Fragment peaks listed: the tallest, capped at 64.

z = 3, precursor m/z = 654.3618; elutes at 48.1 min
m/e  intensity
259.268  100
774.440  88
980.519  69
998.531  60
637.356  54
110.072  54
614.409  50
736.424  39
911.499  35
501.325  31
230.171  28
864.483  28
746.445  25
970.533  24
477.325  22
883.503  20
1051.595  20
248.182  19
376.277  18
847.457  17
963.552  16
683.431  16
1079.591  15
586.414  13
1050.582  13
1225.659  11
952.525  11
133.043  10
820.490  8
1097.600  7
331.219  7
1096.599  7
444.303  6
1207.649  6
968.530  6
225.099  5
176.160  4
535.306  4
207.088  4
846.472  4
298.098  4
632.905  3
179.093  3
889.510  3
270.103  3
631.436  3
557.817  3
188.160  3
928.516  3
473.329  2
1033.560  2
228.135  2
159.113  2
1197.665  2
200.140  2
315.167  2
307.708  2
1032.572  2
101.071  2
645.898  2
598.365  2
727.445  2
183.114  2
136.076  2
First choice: (tmt)-TIGLC(cam)HSVQVC(cam)TK(tmt)
Confidence: 0.99
Modifications: a TMT 6/10/11-plex tag on the N-terminus, carbamidomethylation on C5, carbamidomethylation on C11 and a TMT 6/10/11-plex tag on K13
Molecular formula: C78[13C]8H147N21[15N]2O24S2
Precursor error: -0.2 ppm
Bond coverage: 12 of 12
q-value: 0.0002
Protein: Alpha-galactosidase (melA, O34645)
Protein positions: 165-177
Precursor neutral mass: 1960.064 Da
Assigned peaks: {"376.28": "y1", "477.33": "y2", "637.36": "y3", "736.42": "y4", "864.48": "y5", "963.55": "y6", "1050.58": "y7", "331.22": "b1", "444.30": "b2", "501.33": "b3", "614.41": "b4", "774.44": "b5", "911.50": "b6", "998.53": "b7", "1097.60": "b8", "1225.66": "b9", "846.47": "y5-18", "847.46": "y5-17", "1032.57": "y7-18", "1033.56": "y7-17", "980.52": "b7-18", "1079.59": "b8-18", "1207.65": "b9-18", "473.33": "a3", "586.41": "a4", "746.45": "a5", "883.50": "a6", "970.53": "a7", "1197.67": "a9", "200.14": "VQ-28 internal", "207.09": "HS-18 internal", "225.10": "HS internal", "228.14": "VQ internal", "270.10": "C(cam)H-28 internal", "298.10": "C(cam)H internal", "315.17": "SVQ internal", "101.07": "imm. Q", "110.07": "imm. H", "133.04": "imm. C(cam)", "230.17": "cleaved tag"}

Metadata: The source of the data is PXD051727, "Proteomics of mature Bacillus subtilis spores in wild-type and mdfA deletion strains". The sample comes from Bacillus subtilis PY79. Experimental condition: strain: PY79; material: mature spores; extract: high pH reversed-phase peptide fraction; fraction: 7. For digestion, trypsin was used. MS/MS acquired on Orbitrap Fusion.